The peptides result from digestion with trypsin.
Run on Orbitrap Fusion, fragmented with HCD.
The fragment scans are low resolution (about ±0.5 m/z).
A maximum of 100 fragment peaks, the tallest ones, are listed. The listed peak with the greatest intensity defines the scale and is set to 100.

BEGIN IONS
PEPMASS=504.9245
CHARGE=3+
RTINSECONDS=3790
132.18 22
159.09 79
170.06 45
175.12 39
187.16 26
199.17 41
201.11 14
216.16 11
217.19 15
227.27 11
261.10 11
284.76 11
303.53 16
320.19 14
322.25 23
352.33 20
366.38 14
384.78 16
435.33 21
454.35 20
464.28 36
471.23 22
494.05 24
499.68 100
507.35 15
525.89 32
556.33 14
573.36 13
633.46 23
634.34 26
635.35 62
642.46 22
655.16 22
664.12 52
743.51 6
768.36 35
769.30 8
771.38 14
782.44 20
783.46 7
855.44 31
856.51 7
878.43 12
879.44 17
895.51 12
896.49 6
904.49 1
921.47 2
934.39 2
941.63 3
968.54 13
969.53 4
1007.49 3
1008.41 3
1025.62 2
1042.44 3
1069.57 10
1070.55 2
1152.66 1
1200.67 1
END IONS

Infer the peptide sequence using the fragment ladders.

The precursor has m/z 504.9245 and charge 3+, which gives a neutral mass of 1511.752 Da.

Take water plus a proton (19.018) as the start and read the y series from the C-terminus:
y1 175.12: +156.10 = R
y2 322.25: +147.13 = F
y3 435.33: +113.08 = L/I
y5 635.35: +200.02 = a gap consistent with A + E, or C + P, or L/I + S, or T + V
y6 782.44: +147.09 = F
y7 879.44: +97.00 = P
y8 1042.44: +163.00 = Y
Going from the last y ion to the whole peptide (MH+): 470.32 = a gap that this step does not resolve

Here is the b series, read from the N-terminus and starting from a proton (1.007):
b? 187.16: +186.15 = a gap consistent with W, or A + D, or E + G, or S + V
b? 471.23: +284.07 = a gap consistent with F + H, or H + M(+15.99), or K/Q + R
b? 634.34: +163.11 = Y
b? 878.43: +244.09 = a gap consistent with D + E, or F + P, or L/I + M, or M(+15.99) + P
b? 1007.49: +129.06 = E

Joining the ladders at b 1007.49 and y 435.33: 70.95 = A

From these steps alone: <gap 186.15><gap 284.07>YPFEALFR. L = Leu or Ile.

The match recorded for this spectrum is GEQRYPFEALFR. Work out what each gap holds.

186.15: GE, 186.064 by calculation
284.07: QR, 284.160 by calculation
Total: 1511.752 Da calculated, 1511.752 Da from the precursor.

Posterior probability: 99%
Assignments: a2 = 159.09 | y1 = 175.12 | b2 = 187.16 | y2 = 322.25 | b6^2+ = 366.38 | y3 = 435.33 | b4 = 471.23 | b5 = 634.34 | y5 = 635.35 | y10^2+ = 664.12 | y6 = 782.44 | y6 M+1 = 783.46 | b7 = 878.43 | y7 = 879.44 | b8 = 1007.49 | y8-NH3 = 1025.62 | y8 = 1042.44